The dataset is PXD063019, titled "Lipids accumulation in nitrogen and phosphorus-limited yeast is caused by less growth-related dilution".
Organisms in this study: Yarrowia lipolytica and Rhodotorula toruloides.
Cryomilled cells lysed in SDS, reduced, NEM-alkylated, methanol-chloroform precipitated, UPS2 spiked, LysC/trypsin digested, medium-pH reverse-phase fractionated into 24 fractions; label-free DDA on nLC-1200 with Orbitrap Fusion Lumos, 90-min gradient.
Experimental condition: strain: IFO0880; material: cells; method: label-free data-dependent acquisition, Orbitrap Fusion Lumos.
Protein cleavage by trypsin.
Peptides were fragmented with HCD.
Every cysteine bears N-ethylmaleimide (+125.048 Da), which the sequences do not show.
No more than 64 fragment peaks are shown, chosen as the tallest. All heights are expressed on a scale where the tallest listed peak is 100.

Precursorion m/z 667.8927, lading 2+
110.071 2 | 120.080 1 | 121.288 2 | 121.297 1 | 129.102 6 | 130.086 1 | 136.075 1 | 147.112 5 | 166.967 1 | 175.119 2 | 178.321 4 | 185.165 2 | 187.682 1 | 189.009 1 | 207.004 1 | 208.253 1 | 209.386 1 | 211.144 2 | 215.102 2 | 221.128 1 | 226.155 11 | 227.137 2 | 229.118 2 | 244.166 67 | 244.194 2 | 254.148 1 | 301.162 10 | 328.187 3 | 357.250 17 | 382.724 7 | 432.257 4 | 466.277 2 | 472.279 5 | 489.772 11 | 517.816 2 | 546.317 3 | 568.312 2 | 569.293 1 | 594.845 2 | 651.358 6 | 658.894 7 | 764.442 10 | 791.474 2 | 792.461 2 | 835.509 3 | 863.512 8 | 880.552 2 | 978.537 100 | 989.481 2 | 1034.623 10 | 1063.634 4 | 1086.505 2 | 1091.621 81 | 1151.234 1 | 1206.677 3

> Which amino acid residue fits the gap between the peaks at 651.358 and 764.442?
Gap 113.084: leucine or isoleucine (L/I), residue mass 113.084.

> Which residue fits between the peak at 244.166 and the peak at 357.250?
The gap is 113.084, which matches leucine or isoleucine (L/I), residue mass 113.084.

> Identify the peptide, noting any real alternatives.
SGRPGPVLVDLPK (almost certain, 99%)

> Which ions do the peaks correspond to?
147.112 y1+ | 244.166 y2+ | 357.250 y3+ | 472.279 y4+ | 880.552 y8+ | 1034.623 y10+ | 517.816 y10++ | 301.162 b3+ | 651.358 b7+ | 764.442 b8+ | 382.724 b8++ | 863.512 b9+ | 432.257 b9++ | 978.537 b10+ | 489.772 b10++ | 1091.621 b11+ | 546.317 b11++ | 594.845 b12++ | 129.102 y1-H2O+ | 130.086 y1-NH3+ | 226.155 y2-H2O+ | 227.137 y2-NH3+ | 835.509 a9+ | 658.894 precursor-H2O++ | 211.144 internal-LP | 215.102 internal-VD | 229.118 internal-DL | 254.148 internal-GPV | 328.187 internal-LVD